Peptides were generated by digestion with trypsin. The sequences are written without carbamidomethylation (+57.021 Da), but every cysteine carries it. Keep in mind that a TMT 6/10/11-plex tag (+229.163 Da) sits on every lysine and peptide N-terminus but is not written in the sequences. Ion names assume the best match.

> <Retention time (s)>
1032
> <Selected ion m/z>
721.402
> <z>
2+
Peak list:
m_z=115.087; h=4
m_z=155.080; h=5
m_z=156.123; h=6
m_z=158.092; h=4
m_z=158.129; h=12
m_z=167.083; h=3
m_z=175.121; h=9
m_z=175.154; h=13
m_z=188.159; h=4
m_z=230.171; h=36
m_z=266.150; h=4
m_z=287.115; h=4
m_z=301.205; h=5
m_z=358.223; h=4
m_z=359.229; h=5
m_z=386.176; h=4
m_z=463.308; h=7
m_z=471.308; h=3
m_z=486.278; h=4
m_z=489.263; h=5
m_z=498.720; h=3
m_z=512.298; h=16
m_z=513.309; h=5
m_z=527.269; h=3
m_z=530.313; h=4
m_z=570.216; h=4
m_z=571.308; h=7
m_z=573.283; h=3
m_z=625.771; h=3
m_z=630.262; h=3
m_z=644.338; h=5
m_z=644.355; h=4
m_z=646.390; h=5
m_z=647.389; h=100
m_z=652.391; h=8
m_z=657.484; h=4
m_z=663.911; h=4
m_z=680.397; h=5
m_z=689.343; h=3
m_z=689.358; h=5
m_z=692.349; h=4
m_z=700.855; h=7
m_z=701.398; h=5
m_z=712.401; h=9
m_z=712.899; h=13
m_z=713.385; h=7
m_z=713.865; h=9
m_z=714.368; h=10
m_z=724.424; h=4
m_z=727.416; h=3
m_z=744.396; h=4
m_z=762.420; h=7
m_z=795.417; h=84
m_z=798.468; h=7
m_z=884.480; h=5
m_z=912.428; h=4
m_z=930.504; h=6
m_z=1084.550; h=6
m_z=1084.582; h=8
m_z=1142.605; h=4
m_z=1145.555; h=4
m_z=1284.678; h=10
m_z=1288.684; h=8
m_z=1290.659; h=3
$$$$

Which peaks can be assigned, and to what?
y2 +SK (463.308); y4 +PS (647.389); y5 +D (762.420); y7 +PA (930.504); y9 +PG (1084.582); y10(2+) +G (571.308); b1 +A (301.205); b2 +G (358.223); b4 +PG (512.298); b6 +PA (680.397); b7 +D (795.417); y5-H2O (744.396); precursor-H2O(2+) (712.401); precursor-NH3(2+) (712.899); int(GP) (155.080); tag ion (230.171)

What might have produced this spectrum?
AGPGPADPSSK [0.99]

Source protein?
Uncharacterized protein (HaLaN_25172, A0A6A0A486, Haematococcus lacustris), residues 316 to 326.